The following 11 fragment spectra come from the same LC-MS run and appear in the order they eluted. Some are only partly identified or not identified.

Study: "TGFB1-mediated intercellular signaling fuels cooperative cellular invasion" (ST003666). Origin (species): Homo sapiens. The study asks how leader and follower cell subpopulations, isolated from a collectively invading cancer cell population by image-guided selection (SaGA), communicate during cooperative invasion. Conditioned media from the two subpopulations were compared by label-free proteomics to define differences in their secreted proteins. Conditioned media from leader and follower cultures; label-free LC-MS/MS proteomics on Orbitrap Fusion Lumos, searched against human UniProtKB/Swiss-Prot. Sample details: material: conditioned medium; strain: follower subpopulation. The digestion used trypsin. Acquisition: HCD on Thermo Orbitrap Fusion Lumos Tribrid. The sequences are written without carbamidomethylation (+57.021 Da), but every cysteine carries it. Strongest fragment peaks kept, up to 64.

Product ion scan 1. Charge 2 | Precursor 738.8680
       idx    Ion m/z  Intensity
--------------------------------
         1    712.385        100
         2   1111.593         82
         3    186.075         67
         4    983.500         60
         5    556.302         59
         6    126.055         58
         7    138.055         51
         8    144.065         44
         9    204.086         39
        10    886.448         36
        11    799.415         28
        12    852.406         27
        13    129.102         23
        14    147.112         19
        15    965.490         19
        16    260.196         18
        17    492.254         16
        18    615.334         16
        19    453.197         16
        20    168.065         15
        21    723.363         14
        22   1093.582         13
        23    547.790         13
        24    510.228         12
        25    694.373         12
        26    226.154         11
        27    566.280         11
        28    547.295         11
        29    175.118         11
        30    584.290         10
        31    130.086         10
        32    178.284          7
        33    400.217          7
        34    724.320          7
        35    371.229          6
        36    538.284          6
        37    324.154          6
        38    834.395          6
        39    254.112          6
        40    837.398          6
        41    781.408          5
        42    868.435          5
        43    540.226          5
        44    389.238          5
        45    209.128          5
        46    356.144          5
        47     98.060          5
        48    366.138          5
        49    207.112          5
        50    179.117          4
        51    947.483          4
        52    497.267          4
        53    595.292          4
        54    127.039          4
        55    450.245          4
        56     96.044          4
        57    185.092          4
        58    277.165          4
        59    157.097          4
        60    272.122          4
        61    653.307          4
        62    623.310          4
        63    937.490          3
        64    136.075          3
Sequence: KPSSPPEELK with O-linked sugar of composition HexNAc1Hex1 (+365.132 Da) (unlocalised), probability 90%
Assignments:
147.112  y1
260.196  y2
389.238  y3
615.334  y5
712.385  y6
799.415  y7
886.448  y8
983.500  y9
492.254  y9^2+
226.154  b2
400.217  b4
497.267  b5
723.363  b7
852.406  b8
965.490  b9
129.102  y1-H2O
130.086  y1-NH3
371.229  y3-H2O
694.373  y6-H2O
781.408  y7-H2O
868.435  y8-H2O
209.128  b2-NH3
834.395  b8-H2O
947.483  b9-H2O
937.490  a9
138.055  HexNAc fragment
144.065  HexNAc fragment
168.065  HexNAc-2H2O
186.075  HexNAc-H2O
204.086  HexNAc
366.138  HexHexNAc
556.302  Y0^2+
1111.593  Y0
157.097  int(PS-CO)
185.092  int(PS)
254.112  int(PSS-H2O)
272.122  int(PSS)
324.154  int(PPE)
356.144  int(PEE)
453.197  int(PPEE)
566.280  int(PPEEL)

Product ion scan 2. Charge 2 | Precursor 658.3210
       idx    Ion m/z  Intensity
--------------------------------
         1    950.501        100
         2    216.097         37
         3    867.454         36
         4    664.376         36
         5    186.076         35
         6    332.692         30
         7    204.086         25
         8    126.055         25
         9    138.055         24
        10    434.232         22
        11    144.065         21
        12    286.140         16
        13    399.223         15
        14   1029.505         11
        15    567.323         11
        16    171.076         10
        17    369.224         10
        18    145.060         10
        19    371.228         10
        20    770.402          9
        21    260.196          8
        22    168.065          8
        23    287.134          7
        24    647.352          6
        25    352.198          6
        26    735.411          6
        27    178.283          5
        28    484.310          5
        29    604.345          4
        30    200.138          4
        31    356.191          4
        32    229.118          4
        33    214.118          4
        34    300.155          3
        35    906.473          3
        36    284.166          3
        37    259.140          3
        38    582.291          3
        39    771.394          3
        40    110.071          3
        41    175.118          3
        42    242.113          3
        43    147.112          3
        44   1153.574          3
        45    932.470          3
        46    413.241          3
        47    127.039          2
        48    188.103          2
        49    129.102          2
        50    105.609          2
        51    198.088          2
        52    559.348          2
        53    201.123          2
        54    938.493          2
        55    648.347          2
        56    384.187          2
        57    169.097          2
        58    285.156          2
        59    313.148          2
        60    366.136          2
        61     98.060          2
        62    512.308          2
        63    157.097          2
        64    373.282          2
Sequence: SGAAPPTPPR plus O-linked sugar of composition HexNAc1Hex1 (+365.132 Da), site not determined, probability 90%
Assignments:
175.118  y1
369.224  y3
567.323  y5
284.166  y5^2+
664.376  y6
332.692  y6^2+
735.411  y7
145.060  b2
216.097  b3
287.134  b4
384.187  b5
582.291  b7
352.198  y3-NH3
647.352  y6-NH3
198.088  b3-H2O
188.103  a3
259.140  a4
356.191  a5
138.055  HexNAc fragment
144.065  HexNAc fragment
168.065  HexNAc-2H2O
186.076  HexNAc-H2O
204.086  HexNAc
366.136  HexHexNAc
950.501  Y0
1153.574  Y1
169.097  int(AP)

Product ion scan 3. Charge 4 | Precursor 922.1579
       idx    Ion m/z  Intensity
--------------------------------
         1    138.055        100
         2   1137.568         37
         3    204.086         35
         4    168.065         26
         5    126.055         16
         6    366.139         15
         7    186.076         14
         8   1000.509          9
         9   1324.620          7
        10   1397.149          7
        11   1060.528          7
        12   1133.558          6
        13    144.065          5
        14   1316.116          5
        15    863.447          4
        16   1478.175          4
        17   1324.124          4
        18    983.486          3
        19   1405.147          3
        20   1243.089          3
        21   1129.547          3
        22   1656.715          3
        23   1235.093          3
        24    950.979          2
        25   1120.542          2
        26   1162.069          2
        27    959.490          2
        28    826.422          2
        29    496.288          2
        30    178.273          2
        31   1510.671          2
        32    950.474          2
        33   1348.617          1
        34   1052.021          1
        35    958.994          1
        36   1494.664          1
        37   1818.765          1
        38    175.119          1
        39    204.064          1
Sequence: RLPEMAQPVDPAHN[Glycan:HexNAc4Hex5Fuc1]VSR, probability 90%
Precursor error: -1.5 ppm
Protein: Angiopoietin-related protein 4 (ANGPTL4, Q9BY76)
Order taken from the database: R1-E4, M5-Q7, P8-D10, P11-S16
Assignments:
175.119  y1
496.288  b4
826.422  b7
1137.568  b10
1120.542  b10-NH3
138.055  HexNAc fragment
144.065  HexNAc fragment
168.065  HexNAc-2H2O
186.076  HexNAc-H2O
204.086  HexNAc
366.139  HexHexNAc
958.994  Y0^2+
1060.528  Y1^2+
1133.558  Y1+Fuc^2+
1162.069  Y2^2+
1235.093  Y2+Fuc^2+
1243.089  Y3^2+
1324.124  Y4^2+
1405.147  Y5^2+
959.490  Y0^2+ iso1
1324.620  Y4^2+ iso1

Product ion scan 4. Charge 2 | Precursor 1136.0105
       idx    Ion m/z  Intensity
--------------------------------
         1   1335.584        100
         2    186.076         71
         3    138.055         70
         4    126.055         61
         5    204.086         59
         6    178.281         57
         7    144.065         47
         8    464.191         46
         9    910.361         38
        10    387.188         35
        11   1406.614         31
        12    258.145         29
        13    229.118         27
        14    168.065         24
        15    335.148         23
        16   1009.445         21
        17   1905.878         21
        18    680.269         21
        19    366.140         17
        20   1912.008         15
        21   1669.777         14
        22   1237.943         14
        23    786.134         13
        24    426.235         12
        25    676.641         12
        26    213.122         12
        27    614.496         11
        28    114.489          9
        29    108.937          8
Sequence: SAVEIAPTQVTETDECR plus O-linked sugar of composition HexNAc1Hex1 (+365.132 Da), site not determined, probability 90%
Assignments:
335.148  y2
464.191  y3
680.269  y5
910.361  y7
1009.445  y8
1335.584  y11
1406.614  y12
258.145  b3
387.188  b4
138.055  HexNAc fragment
144.065  HexNAc fragment
168.065  HexNAc-2H2O
186.076  HexNAc-H2O
204.086  HexNAc
366.140  HexHexNAc
1905.878  Y0
229.118  int(VE)
426.235  int(PTQV)

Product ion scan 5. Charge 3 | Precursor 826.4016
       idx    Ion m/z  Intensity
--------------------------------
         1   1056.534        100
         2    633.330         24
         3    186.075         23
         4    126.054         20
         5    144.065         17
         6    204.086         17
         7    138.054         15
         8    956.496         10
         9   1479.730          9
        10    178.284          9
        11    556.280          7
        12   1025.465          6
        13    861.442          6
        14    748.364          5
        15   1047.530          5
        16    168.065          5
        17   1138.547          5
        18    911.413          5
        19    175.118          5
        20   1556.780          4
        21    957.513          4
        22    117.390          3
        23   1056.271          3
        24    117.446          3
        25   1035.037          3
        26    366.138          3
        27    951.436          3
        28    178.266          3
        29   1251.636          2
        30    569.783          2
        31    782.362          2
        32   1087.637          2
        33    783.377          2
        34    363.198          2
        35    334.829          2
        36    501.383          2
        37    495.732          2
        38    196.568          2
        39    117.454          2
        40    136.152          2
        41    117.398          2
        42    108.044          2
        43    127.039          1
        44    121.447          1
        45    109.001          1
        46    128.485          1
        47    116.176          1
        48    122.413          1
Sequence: AEAGARPEENLILDAQATSR plus O-linked sugar of composition HexNAc1Hex1 (+365.132 Da), site not determined, probability 90%
Assignments:
175.118  y1
363.198  y3
633.330  y6
748.364  y7
861.442  y8
1556.780  y14
956.496  y18^2+
556.280  b6
911.413  b9
1025.465  b10
1138.547  b11
569.783  b11^2+
1251.636  b12
1479.730  b14
957.513  y9-NH3
138.054  HexNAc fragment
144.065  HexNAc fragment
168.065  HexNAc-2H2O
186.075  HexNAc-H2O
204.086  HexNAc
366.138  HexHexNAc
1056.534  Y0^2+

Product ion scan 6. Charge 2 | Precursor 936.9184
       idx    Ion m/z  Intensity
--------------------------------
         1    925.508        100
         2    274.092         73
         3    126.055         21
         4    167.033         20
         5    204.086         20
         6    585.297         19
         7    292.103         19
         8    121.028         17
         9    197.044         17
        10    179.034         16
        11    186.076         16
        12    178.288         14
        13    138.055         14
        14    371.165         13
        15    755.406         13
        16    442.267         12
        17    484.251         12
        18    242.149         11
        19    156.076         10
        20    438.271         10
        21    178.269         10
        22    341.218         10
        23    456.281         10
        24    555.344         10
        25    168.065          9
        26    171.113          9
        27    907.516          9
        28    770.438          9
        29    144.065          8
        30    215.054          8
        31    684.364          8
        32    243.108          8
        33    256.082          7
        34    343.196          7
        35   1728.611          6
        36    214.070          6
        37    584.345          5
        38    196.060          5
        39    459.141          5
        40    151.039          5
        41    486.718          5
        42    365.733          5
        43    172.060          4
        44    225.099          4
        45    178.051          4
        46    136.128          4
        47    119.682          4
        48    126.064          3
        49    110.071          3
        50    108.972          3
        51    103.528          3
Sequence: AVAVTLQSH with O-linked sugar of composition HexNAc1Hex1NeuAc2 (+947.323 Da); the site is not settled, probability 90%
Assignments:
156.076  y1
243.108  y2
371.165  y3
484.251  y4
585.297  y5
684.364  y6
755.406  y7
171.113  b2
242.149  b3
341.218  b4
442.267  b5
555.344  b6
770.438  b8
225.099  y2-H2O
138.055  HexNAc fragment
144.065  HexNAc fragment
168.065  HexNAc-2H2O
186.076  HexNAc-H2O
204.086  HexNAc
274.092  NeuAc-H2O
292.103  NeuAc
925.508  Y0
343.196  int(TLQ)
110.071  immonium H

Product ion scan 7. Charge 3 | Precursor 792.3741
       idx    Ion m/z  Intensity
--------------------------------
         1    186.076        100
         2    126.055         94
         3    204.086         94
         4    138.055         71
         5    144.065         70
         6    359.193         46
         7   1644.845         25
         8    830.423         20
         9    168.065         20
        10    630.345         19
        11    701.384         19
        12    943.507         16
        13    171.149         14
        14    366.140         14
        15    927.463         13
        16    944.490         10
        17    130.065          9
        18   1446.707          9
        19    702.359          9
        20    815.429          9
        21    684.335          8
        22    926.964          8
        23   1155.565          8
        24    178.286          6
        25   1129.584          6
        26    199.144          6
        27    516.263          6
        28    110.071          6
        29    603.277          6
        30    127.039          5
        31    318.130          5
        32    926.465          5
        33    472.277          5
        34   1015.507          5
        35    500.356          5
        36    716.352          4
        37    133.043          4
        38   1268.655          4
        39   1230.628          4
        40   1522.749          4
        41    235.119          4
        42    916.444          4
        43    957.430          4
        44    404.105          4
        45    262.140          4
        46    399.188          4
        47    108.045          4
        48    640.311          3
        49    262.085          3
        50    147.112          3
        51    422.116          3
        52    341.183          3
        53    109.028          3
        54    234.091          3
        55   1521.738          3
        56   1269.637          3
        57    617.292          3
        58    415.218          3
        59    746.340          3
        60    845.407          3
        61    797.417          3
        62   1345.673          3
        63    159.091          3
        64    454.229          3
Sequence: VVTDTWLEAGTIPDK with O-linked sugar of composition HexNAc2Hex2 (+730.264 Da) (unlocalised), probability 90%
Assignments:
147.112  y1
262.140  y2
359.193  y3
472.277  y4
630.345  y6
701.384  y7
830.423  y8
943.507  y9
1129.584  y10
1230.628  y11
1345.673  y12
1446.707  y13
199.144  b2
415.218  b4
516.263  b5
815.429  b7
1015.507  b9
341.183  y3-H2O
684.335  b6-H2O
797.417  b7-H2O
926.465  b8-H2O
1155.565  b11-H2O
1268.655  b12-H2O
171.149  a2
138.055  HexNAc fragment
144.065  HexNAc fragment
168.065  HexNAc-2H2O
186.076  HexNAc-H2O
204.086  HexNAc
366.140  HexHexNAc
1644.845  Y0
318.130  int(TDT)
159.091  immonium W

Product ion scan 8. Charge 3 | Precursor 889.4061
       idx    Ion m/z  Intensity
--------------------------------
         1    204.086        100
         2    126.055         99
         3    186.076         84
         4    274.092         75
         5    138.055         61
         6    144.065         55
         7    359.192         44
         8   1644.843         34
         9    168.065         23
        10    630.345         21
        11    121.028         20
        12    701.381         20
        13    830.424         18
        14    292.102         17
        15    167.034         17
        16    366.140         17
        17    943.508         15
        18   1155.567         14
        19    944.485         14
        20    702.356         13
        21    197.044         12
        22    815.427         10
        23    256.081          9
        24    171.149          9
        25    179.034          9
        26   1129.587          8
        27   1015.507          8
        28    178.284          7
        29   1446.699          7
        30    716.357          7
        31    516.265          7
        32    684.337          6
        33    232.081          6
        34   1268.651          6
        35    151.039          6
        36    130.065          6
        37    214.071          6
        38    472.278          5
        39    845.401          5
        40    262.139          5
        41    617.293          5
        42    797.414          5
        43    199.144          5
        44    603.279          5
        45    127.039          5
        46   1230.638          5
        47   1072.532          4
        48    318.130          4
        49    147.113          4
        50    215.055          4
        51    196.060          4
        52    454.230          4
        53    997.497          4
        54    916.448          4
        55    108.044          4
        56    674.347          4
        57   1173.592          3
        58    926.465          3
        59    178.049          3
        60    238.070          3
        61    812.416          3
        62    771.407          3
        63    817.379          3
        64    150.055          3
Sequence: VVTDTWLEAGTIPDK plus O-linked sugar of composition HexNAc2Hex2NeuAc1 (+1021.360 Da), site not determined, probability 90%
Assignments:
147.113  y1
262.139  y2
359.192  y3
472.278  y4
630.345  y6
701.381  y7
830.424  y8
943.508  y9
1129.587  y10
1230.638  y11
1446.699  y13
199.144  b2
516.265  b5
815.427  b7
1015.507  b9
1072.532  b10
812.416  y8-H2O
684.337  b6-H2O
797.414  b7-H2O
926.465  b8-H2O
997.497  b9-H2O
1155.567  b11-H2O
1268.651  b12-H2O
171.149  a2
138.055  HexNAc fragment
144.065  HexNAc fragment
168.065  HexNAc-2H2O
186.076  HexNAc-H2O
204.086  HexNAc
274.092  NeuAc-H2O
292.102  NeuAc
366.140  HexHexNAc
1644.843  Y0
318.130  int(TDT)

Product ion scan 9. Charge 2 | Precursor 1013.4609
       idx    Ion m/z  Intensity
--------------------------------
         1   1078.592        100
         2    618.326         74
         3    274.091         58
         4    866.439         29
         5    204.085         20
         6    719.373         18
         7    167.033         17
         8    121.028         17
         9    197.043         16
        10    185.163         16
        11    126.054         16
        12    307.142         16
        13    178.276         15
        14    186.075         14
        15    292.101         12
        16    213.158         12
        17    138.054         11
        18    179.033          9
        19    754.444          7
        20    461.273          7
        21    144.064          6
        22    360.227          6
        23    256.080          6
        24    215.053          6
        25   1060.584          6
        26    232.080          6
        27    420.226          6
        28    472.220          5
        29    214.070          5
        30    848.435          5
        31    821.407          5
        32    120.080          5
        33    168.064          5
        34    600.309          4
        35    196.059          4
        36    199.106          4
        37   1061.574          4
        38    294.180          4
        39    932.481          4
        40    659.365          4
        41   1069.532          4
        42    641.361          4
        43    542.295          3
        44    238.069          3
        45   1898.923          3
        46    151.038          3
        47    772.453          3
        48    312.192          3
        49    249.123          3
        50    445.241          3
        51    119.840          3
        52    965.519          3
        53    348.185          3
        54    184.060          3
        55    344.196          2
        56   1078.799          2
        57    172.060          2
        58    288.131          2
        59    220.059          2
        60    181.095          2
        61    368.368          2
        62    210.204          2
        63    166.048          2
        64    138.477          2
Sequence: IVFTPTICK with O-linked sugar of composition HexNAc1Hex1NeuAc2 (+947.323 Da) (unlocalised), probability 90%
Assignments:
307.142  y2
420.226  y3
618.326  y5
719.373  y6
866.439  y7
213.158  b2
360.227  b3
461.273  b4
772.453  b7
932.481  b8
600.309  y5-H2O
848.435  y7-H2O
641.361  b6-H2O
754.444  b7-H2O
185.163  a2
138.054  HexNAc fragment
144.064  HexNAc fragment
168.064  HexNAc-2H2O
186.075  HexNAc-H2O
204.085  HexNAc
274.091  NeuAc-H2O
292.101  NeuAc
1078.592  Y0
181.095  int(TP-H2O)
199.106  int(TP)
249.123  int(FT)
294.180  int(PTI-H2O)
312.192  int(PTI)
445.241  int(VFTP)
472.220  int(PTIC)
120.080  immonium F

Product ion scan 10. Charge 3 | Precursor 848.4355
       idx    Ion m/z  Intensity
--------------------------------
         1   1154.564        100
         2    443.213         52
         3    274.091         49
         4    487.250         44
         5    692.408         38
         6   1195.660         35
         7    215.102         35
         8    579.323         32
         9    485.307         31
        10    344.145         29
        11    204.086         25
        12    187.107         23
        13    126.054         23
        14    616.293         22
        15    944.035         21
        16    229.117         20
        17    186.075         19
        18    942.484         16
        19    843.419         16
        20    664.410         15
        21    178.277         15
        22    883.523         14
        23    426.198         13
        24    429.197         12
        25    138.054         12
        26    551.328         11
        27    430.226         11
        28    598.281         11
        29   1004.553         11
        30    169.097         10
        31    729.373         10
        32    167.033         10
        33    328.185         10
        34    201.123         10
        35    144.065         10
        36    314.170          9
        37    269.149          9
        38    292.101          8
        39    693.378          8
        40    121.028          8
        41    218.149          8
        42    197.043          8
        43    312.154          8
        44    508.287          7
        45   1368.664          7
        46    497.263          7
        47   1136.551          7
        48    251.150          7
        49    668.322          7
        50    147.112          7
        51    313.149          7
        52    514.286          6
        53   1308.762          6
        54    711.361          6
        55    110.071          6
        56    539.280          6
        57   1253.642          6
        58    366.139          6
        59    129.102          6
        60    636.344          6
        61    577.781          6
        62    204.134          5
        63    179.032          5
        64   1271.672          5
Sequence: no reliable match

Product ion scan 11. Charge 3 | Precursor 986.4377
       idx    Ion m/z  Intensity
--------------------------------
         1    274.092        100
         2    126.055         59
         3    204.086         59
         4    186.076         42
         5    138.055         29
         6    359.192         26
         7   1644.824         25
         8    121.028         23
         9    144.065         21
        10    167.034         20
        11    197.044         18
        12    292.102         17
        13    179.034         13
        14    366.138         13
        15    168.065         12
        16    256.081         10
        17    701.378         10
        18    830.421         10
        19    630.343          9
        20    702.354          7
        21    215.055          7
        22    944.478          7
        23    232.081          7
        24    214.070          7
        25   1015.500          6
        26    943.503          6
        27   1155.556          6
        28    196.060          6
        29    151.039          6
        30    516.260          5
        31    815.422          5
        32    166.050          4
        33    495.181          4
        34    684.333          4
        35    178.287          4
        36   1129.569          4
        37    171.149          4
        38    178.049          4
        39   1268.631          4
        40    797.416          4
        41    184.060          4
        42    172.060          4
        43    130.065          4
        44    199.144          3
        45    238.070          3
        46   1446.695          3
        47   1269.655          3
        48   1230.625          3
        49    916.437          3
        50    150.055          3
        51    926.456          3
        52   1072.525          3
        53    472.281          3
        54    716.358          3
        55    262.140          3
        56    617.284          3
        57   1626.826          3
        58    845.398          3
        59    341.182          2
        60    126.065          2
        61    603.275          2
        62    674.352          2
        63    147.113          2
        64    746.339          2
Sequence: VVTDTWLEAGTIPDK plus O-linked sugar of composition HexNAc2Hex2NeuAc2 (+1312.455 Da), site not determined, probability 90%
Assignments:
147.113  y1
262.140  y2
359.192  y3
472.281  y4
630.343  y6
701.378  y7
830.421  y8
943.503  y9
1129.569  y10
1230.625  y11
1446.695  y13
199.144  b2
516.260  b5
702.354  b6
815.422  b7
944.478  b8
1015.500  b9
1072.525  b10
341.182  y3-H2O
684.333  b6-H2O
797.416  b7-H2O
926.456  b8-H2O
1155.556  b11-H2O
1268.631  b12-H2O
171.149  a2
674.352  a6
138.055  HexNAc fragment
144.065  HexNAc fragment
168.065  HexNAc-2H2O
186.076  HexNAc-H2O
204.086  HexNAc
274.092  NeuAc-H2O
292.102  NeuAc
366.138  HexHexNAc
1644.824  Y0